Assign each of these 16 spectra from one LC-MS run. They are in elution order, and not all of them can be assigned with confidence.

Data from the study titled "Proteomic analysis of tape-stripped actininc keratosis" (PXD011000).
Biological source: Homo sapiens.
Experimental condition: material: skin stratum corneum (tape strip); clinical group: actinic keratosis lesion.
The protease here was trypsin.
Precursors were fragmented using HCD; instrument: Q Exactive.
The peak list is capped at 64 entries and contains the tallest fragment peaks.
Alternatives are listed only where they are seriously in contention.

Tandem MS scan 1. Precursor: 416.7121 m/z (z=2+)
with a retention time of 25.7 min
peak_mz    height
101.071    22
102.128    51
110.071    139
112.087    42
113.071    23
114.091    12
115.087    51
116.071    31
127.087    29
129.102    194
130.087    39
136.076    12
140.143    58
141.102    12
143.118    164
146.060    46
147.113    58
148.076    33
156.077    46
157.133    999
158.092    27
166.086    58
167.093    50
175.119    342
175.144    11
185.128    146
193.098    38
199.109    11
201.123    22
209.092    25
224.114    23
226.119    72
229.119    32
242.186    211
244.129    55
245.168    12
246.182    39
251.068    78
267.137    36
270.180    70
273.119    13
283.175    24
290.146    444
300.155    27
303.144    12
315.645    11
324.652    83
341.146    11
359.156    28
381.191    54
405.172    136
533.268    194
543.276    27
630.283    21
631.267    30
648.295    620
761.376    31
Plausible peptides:
1. AIDKDDR	99%
Marked peaks:
mz,ion
157.133,a2
648.295,y5
290.146,y2
175.119,y1
533.268,y4
185.128,b2
405.172,y3
324.652,y5^2
244.129,DK internal
381.191,y6^2
112.087,imm R-17
267.137,y4^2
229.119,ID internal
761.376,y6
631.267,y5-17
359.156,DKD internal
158.092,y1-17
543.276,b5
300.155,b3
201.123,ID-28 internal
630.283,y5-18
273.119,y2-17
315.645,y5-18^2

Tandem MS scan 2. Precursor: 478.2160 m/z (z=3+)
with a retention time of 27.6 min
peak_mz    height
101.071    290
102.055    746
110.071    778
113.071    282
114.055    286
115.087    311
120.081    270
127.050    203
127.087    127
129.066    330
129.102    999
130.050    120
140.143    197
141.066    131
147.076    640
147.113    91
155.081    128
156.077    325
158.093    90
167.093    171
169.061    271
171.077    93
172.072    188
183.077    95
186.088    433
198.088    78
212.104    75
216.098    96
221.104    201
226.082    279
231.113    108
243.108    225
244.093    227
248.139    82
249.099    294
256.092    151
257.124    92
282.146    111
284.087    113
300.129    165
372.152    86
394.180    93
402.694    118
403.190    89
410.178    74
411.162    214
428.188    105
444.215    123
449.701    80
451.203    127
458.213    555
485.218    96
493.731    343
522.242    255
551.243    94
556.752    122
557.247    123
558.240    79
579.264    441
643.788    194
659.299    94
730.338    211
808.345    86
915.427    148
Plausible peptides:
1. TSDVNETQPPQSE picked at isotope +1	45%
2. GNQQNGSPTDWTK	5%
Another sequence also explains some of the peaks.
Marked peaks (first sequence):
mz,ion
102.055,imm E
101.071,imm Q
557.247,y5
130.050,y1-18
171.077,b2-18
403.190,b4

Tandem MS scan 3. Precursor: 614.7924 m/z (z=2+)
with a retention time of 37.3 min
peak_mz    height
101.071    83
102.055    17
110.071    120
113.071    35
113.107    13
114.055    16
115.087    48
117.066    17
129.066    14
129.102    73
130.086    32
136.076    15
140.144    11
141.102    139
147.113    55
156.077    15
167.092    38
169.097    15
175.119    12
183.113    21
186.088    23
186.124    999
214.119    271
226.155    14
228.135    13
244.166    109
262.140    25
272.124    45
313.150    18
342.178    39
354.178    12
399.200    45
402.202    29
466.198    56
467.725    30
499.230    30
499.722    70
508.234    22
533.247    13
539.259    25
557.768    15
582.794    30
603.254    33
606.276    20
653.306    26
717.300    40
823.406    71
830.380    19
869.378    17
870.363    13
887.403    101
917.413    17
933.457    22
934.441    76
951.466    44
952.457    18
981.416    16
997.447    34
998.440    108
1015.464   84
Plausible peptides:
1. [Carbamidomethyl]-GVQGLNHGM[Oxidation]DK	85%
Marked peaks:
mz,ion
186.124,a2
214.119,b2
110.071,imm H
998.440,y9-17
887.403,y8
1015.464,y9
101.071,imm Q
129.102,y1-18
823.406,y8-64
499.722,y9-17^2
466.198,y4
147.113,y1
399.200,b4
951.466,y9-64
717.300,y6
342.178,b3
997.447,y9-18
603.254,y5
130.086,y1-17
499.230,y9-18^2
582.794,prec-64^2
402.202,y4-64
653.306,y6-64
262.140,y2
539.259,y5-64
186.088,QG internal
508.234,y9^2
606.276,prec-17^2
830.380,y7
557.768,y10^2
228.135,VQ internal

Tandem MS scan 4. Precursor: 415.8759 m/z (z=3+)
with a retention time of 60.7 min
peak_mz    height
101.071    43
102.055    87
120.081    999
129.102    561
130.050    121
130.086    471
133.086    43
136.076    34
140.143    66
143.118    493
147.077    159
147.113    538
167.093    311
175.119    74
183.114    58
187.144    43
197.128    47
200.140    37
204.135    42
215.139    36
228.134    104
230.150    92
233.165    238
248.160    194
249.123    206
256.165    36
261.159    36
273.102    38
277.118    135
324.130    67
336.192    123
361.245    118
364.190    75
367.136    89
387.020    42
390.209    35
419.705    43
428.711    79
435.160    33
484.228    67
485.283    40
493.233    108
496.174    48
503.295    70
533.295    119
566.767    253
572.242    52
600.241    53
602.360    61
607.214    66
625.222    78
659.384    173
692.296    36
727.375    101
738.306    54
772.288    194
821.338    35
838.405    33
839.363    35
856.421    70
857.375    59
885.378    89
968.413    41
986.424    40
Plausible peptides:
1. IFEEH[Carbamidomethyl]GDLTK	70%
Marked peaks:
mz,ion
120.081,imm F
129.102,y1-18
147.113,y1
130.086,y1-17
566.767,y9^2
233.165,a2
249.123,FE-28 internal
248.160,y2
277.118,FE internal
533.295,y5
361.245,y3
493.233,y8^2
727.375,y6
230.150,y2-18
885.378,b7
367.136,H[Carbamidomethyl]GD internal
102.055,imm E
428.711,y7^2
364.190,y6^2
856.421,y7
484.228,y8-18^2
324.130,EH[Carbamidomethyl] internal
857.375,a7
600.241,FEEH[Carbamidomethyl] internal
197.128,LT-18 internal
187.144,LT-28 internal
419.705,y7-18^2
215.139,LT internal
261.159,b2
390.209,b3
838.405,y7-18

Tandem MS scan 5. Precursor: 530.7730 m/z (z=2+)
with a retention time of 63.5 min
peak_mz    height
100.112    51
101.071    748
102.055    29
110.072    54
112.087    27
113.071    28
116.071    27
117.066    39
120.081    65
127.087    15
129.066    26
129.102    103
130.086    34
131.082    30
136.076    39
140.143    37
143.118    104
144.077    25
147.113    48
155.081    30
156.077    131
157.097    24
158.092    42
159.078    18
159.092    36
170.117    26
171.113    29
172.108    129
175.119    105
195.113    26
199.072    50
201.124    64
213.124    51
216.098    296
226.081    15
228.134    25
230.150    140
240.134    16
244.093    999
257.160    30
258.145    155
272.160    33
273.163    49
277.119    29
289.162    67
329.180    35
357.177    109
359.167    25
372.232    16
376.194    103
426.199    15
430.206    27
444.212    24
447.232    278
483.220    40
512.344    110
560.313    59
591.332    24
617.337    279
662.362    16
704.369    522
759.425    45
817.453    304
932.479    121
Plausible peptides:
1. [Carbamidomethyl]-ADLSGIASGGR	85%
Marked peaks:
mz,ion
244.093,b2
101.071,a1
704.369,y8
817.453,y9
216.098,a2
617.337,y7
447.232,y5
258.145,LSG internal
932.479,y10
357.177,b3
175.119,y1
143.118,GI-28 internal
376.194,y4
289.162,y3
201.124,LS internal
560.313,y6
158.092,y1-17
483.220,b5-18
329.180,a3
272.160,IAS internal
131.082,AS-28 internal
171.113,GI internal
112.087,imm R-17
430.206,y5-17
129.066,b1
359.167,y4-17
444.212,b4
159.078,AS internal
240.134,LSG-18 internal
426.199,b4-18
226.081,b2-18

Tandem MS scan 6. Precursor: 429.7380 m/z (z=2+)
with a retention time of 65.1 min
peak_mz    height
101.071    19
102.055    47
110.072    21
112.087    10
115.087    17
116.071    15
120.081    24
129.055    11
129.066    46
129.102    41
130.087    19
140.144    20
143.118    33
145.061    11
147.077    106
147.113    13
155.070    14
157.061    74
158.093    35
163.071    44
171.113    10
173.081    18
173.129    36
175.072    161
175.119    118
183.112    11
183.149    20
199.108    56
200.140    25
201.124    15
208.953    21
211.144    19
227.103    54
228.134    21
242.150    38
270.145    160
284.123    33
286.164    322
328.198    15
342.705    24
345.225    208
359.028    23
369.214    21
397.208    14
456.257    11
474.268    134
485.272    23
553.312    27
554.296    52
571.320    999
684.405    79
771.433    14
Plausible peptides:
1. SSLPEGIR	99%
Marked peaks:
mz,ion
571.320,y5
286.164,y5^2
345.225,y3
175.072,b2
270.145,b3-18
474.268,y4
175.119,y1
147.077,a2
684.405,y6
157.061,b2-18
199.108,PE-28 internal
227.103,PE internal
554.296,y5-17
102.055,imm E
173.129,SL-28 internal
158.093,y1-17
143.118,GI-28 internal
284.123,PEG internal
553.312,y5-18
342.705,y6^2
183.149,LP-28 internal
211.144,LP internal
201.124,SL internal
328.198,y3-17
397.208,LPEG internal
771.433,y7
456.257,y4-18
183.112,SL-18 internal
112.087,imm R-17
171.113,GI internal

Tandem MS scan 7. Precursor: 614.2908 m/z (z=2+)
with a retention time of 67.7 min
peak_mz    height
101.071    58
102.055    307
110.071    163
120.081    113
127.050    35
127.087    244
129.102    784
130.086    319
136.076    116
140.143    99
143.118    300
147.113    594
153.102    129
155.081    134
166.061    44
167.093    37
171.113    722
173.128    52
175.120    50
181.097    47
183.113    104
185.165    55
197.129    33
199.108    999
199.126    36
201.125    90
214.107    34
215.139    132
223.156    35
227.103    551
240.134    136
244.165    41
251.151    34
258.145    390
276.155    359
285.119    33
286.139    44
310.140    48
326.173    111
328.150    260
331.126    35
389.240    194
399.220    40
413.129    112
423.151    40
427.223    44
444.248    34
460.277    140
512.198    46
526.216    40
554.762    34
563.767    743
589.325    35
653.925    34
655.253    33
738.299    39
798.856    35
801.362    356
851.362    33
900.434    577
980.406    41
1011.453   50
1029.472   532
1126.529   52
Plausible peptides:
1. TPEVD[Dehydrated]DEALEK	45%
2. TPEVDD[Dehydrated]EALEK	45%
Positional isomers that this scan does not fully resolve.
Marked peaks (first sequence):
mz,ion
199.108,b2
129.102,y1-18
563.767,y10^2
171.113,a2
147.113,y1
900.434,y8
227.103,PE internal
1029.472,y9
258.145,y2-18
276.155,y2
801.362,y7
130.086,y1-17
102.055,imm E
328.150,b3
389.240,y3
460.277,y4
413.129,D[Dehydrated]DEA internal
326.173,PEV internal
1126.529,y10
310.140,b3-18
181.097,b2-18
427.223,b4
589.325,y5
554.762,y10-18^2

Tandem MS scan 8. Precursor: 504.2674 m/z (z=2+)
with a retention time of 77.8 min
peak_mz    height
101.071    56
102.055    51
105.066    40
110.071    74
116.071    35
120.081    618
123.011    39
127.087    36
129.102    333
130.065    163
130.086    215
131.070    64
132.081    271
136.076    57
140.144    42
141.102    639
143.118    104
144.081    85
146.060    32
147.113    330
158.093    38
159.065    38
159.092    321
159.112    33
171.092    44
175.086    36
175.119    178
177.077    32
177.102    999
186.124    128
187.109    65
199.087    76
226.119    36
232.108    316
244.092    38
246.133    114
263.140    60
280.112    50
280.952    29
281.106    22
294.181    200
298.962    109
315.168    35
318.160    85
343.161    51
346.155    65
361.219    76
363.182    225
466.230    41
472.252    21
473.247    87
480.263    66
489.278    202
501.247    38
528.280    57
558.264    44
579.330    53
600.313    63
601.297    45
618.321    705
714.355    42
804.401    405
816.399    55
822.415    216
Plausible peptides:
1. [Carbamidomethyl]-KGADVWFK	55%
2. K[Carbamidomethyl]GADVWFK	15%
Positional isomers that this scan does not fully resolve.
Marked peaks (first sequence):
mz,ion
120.081,imm F
804.401,y7-18
129.102,y1-18
147.113,y1
159.092,imm W
822.415,y7
130.086,y1-17
294.181,y2
186.124,b1
480.263,y3
528.280,b5
579.330,y4
343.161,GADV internal
714.355,b6
244.092,GAD internal
226.119,b2-17

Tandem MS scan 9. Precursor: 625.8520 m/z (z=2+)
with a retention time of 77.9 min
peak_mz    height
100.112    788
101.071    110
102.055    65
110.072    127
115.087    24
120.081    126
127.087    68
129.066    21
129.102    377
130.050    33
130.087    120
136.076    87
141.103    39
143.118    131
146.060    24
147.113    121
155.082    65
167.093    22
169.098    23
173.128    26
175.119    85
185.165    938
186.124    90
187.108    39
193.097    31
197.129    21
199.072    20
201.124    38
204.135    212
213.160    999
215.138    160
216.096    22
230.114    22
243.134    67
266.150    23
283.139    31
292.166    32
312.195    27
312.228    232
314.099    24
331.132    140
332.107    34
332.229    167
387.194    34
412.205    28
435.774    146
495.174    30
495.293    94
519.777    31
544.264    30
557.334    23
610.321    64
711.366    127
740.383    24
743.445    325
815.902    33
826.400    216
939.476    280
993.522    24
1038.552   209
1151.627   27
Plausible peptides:
1. VLVLDTDYK[Carbamidomethyl]K	50%
2. VLVLDTDYKK[Carbamidomethyl]	20%
Positional isomers that this scan does not fully resolve.
Marked peaks (first sequence):
mz,ion
213.160,b2
185.165,a2
129.102,y1-18
939.476,y7
312.228,b3
826.400,y6
1038.552,y8
332.229,y2
711.366,y5
147.113,y1
130.087,y1-17
495.293,y3
136.076,imm Y
610.321,y4
332.107,DTD internal
519.777,y8^2
495.174,DTDY internal
1151.627,y9
314.099,DTD-18 internal

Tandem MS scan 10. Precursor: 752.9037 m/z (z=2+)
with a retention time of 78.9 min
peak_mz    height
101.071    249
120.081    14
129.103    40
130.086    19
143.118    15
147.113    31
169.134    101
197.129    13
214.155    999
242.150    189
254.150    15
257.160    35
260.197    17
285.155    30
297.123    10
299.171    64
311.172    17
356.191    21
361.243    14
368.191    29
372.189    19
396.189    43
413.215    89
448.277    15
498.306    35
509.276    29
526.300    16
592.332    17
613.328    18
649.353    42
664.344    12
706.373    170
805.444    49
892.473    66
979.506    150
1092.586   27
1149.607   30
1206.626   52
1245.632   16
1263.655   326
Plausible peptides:
1. [Carbamidomethyl]-AIGGGLSSVGGGSSTIK	50%
Marked peaks:
mz,ion
214.155,a2
1263.655,y15
101.071,a1
242.150,b2
706.373,y8
979.506,y11
413.215,b5
892.473,y10
299.171,b3
1206.626,y14
805.444,y9
649.353,y7
129.103,y1-18
498.306,a6
147.113,y1
1149.607,y13
285.155,IGGG internal
1092.586,y12
356.191,b4
130.086,y1-17
613.328,b7
592.332,y6
260.197,y2
1245.632,y15-18
526.300,b6
448.277,y4
361.243,y3

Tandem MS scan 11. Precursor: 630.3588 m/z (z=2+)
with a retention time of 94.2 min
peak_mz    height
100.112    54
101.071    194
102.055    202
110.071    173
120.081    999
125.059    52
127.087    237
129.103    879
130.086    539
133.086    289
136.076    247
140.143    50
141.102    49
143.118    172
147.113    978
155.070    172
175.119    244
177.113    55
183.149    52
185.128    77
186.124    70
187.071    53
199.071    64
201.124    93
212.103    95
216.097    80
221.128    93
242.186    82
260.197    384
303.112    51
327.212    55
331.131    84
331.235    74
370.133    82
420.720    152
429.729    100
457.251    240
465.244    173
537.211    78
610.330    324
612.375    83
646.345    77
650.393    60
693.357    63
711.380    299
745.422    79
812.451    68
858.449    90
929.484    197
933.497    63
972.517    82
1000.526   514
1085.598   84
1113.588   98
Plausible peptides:
1. [Carbamidomethyl]-RIPADTFAALK	65%
Marked peaks:
mz,ion
120.081,imm F
147.113,y1
129.103,y1-18
130.086,y1-17
1000.526,b9
260.197,y2
610.330,b5
711.380,b6
929.484,b8
465.244,b8^2
420.720,b7-18^2
429.729,b7^2
858.449,b7
242.186,y2-18
185.128,AL internal
331.235,y3
693.357,b6-18
933.497,y9
650.393,y6
327.212,b2
187.071,AD internal

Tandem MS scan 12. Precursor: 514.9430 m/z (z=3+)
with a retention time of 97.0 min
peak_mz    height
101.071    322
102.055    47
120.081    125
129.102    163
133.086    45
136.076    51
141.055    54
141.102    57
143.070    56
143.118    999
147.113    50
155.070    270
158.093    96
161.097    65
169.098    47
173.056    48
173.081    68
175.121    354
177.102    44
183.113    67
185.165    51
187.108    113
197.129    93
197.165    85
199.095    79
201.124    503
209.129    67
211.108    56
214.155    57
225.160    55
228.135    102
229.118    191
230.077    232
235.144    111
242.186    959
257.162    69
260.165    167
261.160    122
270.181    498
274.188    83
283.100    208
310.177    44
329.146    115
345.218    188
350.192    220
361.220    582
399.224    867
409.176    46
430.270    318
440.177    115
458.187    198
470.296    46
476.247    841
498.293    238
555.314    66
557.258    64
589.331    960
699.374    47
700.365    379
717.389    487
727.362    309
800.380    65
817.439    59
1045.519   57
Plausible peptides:
1. [Carbamidomethyl]-LVEVGGDVQLDSVR	70%
Marked peaks:
mz,ion
143.118,a1
589.331,y5
242.186,a2
399.224,b3
476.247,y4
361.220,y3
201.124,VE-28 internal
270.181,b2
717.389,y6
700.365,y6-17
175.121,y1
101.071,imm Q
727.362,b7
498.293,b4
230.077,GGD internal
350.192,y6-18^2
229.118,VE internal
329.146,VGGD internal
187.108,SV internal
228.135,VQ internal
158.093,y1-17
274.188,y2
257.162,y2-17
555.314,b5
1045.519,y10
211.108,VE-18 internal
173.056,GD internal
699.374,y6-18
169.098,SV-18 internal
102.055,imm E
470.296,a4

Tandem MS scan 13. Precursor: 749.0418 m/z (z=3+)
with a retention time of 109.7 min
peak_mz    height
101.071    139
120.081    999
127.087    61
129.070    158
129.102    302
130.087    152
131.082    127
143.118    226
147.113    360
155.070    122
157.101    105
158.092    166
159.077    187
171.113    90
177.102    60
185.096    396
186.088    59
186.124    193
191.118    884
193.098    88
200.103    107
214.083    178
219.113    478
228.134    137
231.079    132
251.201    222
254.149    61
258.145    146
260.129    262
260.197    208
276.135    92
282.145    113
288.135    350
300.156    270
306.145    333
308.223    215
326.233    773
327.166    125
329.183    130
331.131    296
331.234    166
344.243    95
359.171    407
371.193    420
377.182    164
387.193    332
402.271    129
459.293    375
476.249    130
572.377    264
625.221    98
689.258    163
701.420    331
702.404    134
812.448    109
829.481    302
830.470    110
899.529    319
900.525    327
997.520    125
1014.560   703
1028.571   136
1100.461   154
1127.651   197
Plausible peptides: none found

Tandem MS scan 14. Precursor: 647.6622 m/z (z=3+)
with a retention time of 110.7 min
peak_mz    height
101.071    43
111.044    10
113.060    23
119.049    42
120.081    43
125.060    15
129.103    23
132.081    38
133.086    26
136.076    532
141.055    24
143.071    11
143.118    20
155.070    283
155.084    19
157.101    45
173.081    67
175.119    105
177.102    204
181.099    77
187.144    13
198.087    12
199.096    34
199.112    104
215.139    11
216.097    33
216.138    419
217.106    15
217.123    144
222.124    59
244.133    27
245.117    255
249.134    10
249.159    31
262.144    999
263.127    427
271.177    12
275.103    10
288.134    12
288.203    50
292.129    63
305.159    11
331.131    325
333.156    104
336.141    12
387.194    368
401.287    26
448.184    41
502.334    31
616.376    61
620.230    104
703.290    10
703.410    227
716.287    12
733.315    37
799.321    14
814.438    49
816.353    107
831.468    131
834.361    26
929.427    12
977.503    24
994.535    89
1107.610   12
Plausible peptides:
1. [Carbamidomethyl]-FQDGDLTLYQSNTILR	75%
Marked peaks:
mz,ion
136.076,imm Y
703.410,y6
177.102,a1
831.468,y7
816.353,b7-18
175.119,y1
620.230,b5
333.156,b2
994.535,y8
616.376,y5
288.203,y2
814.438,y7-17
101.071,imm Q
120.081,imm F
448.184,b3
733.315,b6
502.334,y4
834.361,b7
401.287,y3
977.503,y8-17
271.177,y2-17
929.427,b8-18
716.287,b6-17
1107.610,y9
305.159,a2

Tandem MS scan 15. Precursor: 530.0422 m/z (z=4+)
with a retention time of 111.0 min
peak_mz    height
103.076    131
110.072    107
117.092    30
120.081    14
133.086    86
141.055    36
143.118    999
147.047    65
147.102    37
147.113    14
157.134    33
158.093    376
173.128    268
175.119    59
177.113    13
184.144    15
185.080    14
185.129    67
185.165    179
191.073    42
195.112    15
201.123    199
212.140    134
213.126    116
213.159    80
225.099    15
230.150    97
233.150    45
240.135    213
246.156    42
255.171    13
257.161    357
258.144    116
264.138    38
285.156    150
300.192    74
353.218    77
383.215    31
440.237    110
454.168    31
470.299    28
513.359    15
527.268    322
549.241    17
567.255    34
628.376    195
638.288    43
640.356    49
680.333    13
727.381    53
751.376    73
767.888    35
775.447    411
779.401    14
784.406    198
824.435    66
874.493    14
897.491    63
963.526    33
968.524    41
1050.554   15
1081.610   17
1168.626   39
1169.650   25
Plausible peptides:
1. [Carbamidomethyl]-ISLVLGGDHSLAIGSISGHAR	70%
Marked peaks:
mz,ion
143.118,a1
158.093,y1-17
527.268,y5
173.128,SL-28 internal
240.135,b2-18
201.123,SL internal
784.406,y8
185.165,LV-28 internal
258.144,b2
440.237,y4
110.072,imm H
230.150,a2
213.159,LV internal
353.218,b3-18
300.192,SLV internal
185.129,LA internal
824.435,y17^2
897.491,y9
175.119,y1
727.381,y7
640.356,y6
246.156,y2
968.524,y10
264.138,y5^2
767.888,y16^2
157.134,LA-28 internal
383.215,y3
470.299,b4
1081.610,y11
225.099,HS internal

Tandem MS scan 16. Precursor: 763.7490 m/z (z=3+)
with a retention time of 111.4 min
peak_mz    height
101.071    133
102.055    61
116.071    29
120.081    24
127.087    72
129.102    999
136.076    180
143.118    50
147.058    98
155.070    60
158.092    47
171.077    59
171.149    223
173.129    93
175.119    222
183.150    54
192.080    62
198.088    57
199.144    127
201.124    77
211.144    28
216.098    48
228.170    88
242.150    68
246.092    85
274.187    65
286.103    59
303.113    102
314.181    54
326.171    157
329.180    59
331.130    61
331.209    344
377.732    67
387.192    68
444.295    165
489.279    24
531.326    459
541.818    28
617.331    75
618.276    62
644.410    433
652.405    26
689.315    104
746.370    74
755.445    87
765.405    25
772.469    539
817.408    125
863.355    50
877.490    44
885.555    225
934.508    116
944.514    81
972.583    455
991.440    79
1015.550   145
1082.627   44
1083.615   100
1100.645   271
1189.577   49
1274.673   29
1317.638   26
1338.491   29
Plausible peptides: unassigned